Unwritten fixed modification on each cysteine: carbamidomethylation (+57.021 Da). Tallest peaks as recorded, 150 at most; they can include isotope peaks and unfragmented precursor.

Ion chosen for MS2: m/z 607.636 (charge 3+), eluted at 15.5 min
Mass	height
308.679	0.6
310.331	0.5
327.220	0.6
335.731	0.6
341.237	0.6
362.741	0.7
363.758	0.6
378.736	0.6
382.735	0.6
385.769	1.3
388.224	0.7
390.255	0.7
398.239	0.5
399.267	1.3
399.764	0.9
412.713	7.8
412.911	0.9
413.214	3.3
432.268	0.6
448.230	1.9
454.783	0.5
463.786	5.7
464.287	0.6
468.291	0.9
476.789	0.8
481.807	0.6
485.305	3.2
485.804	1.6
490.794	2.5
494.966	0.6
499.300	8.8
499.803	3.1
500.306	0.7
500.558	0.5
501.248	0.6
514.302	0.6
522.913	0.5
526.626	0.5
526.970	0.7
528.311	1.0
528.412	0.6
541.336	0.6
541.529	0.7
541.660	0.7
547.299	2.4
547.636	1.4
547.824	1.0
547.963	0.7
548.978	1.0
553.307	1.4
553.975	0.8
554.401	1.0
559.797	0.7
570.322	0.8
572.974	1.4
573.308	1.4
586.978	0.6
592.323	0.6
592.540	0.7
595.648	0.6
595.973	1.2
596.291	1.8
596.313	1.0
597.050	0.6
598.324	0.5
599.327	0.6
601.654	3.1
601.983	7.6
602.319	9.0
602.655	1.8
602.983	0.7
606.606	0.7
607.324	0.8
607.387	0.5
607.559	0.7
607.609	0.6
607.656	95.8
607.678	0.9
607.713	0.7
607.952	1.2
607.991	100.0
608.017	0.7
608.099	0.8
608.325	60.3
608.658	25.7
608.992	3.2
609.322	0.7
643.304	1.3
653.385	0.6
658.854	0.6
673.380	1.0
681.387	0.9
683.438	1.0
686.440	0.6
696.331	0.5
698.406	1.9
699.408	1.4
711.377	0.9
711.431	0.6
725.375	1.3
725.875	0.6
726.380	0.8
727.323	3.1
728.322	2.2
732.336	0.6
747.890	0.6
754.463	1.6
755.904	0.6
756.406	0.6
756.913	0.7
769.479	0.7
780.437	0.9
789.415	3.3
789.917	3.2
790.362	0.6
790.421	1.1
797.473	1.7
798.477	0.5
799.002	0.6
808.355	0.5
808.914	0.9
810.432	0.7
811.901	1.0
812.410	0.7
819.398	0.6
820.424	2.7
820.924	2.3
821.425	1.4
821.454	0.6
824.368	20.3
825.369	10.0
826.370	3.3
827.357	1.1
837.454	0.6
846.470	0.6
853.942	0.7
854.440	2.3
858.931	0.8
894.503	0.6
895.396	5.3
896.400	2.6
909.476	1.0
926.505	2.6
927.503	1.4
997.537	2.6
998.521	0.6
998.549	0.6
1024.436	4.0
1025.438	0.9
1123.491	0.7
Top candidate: NEKRVAVEAPMREEY
Posterior probability: 0.99
Other candidates: none in contention
Modified residues: none
Formula: C77H125N23O26S
Monoisotopic mass: 1819.8887 Da
Explained intensity: 25%
Backbone bonds with an ion: 12 of 14
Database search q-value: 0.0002
Stretches of unproven order: V5-A6, R12-E13
What each peak is: [(596.291, "y4"), (727.323, "y5"), (824.368, "y6"), (895.396, "y7"), (1024.436, "y8"), (1123.491, "y9"), (725.375, "y12(2+)"), (789.415, "y13(2+)"), (853.942, "y14(2+)"), (528.311, "b4"), (698.406, "b6"), (797.473, "b7"), (926.505, "b8"), (997.537, "b9"), (499.300, "b9(2+)"), (547.824, "b10(2+)"), (755.904, "b13(2+)"), (820.424, "b14(2+)"), (681.387, "b6-17"), (780.437, "b7-17"), (909.476, "b8-17"), (811.901, "b14-17(2+)"), (500.306, "a4"), (769.479, "a7"), (601.654, "prec-18(3+)"), (601.983, "prec-17(3+)"), (327.220, "internal RVA"), (499.803, "b9(2+) M+1"), (602.319, "prec-17(3+) M+1"), (602.655, "prec-17(3+) M+2"), (602.983, "prec-17(3+) M+3"), (699.408, "b6 M+1"), (725.875, "y12(2+) M+1"), (726.380, "y12(2+) M+2"), (728.322, "y5 M+1"), (756.406, "b13(2+) M+1"), (756.913, "b13(2+) M+2"), (789.917, "y13(2+) M+1"), (790.421, "y13(2+) M+2"), (798.477, "b7 M+1"), (812.410, "b14-17(2+) M+1"), (820.924, "b14(2+) M+1"), (821.425, "b14(2+) M+2"), (825.369, "y6 M+1"), (826.370, "y6 M+2"), (896.400, "y7 M+1"), (927.503, "b8 M+1"), (998.549, "b9 M+1"), (1025.438, "y8 M+1")]

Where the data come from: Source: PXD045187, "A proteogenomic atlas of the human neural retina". Species sampled: Homo sapiens. Experimental condition: material: neural retina; clinical group: healthy (no visual impairment). The proteins underwent chymotrypsin digestion. The data come from timsTOF Pro 2.